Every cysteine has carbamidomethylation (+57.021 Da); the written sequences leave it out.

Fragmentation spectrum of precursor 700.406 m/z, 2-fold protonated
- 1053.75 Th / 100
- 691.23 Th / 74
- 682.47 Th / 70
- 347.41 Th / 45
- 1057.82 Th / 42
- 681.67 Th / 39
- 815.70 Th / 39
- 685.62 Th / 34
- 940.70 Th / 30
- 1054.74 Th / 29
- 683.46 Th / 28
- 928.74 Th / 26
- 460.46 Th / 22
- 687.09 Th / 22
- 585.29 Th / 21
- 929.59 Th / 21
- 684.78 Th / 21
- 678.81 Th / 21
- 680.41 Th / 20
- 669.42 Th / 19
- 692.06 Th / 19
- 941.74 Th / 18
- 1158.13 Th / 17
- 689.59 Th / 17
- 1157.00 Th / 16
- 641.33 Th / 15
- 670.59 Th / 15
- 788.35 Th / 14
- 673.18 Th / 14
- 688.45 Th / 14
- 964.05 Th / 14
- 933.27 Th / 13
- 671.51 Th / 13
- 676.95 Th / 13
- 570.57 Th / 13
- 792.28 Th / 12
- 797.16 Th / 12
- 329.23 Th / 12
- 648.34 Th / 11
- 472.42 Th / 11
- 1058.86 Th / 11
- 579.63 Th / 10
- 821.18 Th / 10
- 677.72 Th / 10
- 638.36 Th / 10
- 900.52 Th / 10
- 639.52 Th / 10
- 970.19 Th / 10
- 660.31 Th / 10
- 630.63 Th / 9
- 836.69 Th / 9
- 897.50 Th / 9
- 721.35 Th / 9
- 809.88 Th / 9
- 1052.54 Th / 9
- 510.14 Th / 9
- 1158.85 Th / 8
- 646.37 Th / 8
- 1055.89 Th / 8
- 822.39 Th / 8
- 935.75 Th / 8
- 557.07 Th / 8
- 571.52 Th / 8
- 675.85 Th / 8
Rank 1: SGVVELLEILEAK, 0.99
Mods: none
Formula: C63H110N14O21
Calculated monoisotopic mass: 1398.7970 Da
Share of listed intensity explained: 37%
Ion assignments:
y3 347.41
y4 460.46
b5 472.42
precursor-H2O(2+) 691.23
y7 815.70
y8 928.74
b9 940.70
b9 13C 941.74
b10 1053.75
b10 13C 1054.74
y9 1057.82
y9 13C 1058.86

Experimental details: Sample origin: Selaginella moellendorffii. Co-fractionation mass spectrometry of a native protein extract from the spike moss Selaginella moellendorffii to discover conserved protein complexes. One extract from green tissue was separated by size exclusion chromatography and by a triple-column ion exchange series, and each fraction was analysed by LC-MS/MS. The digest was prepared with trypsin. Analysis was carried out on Orbitrap Fusion Lumos. Fragment tolerance: 0.5 m/z.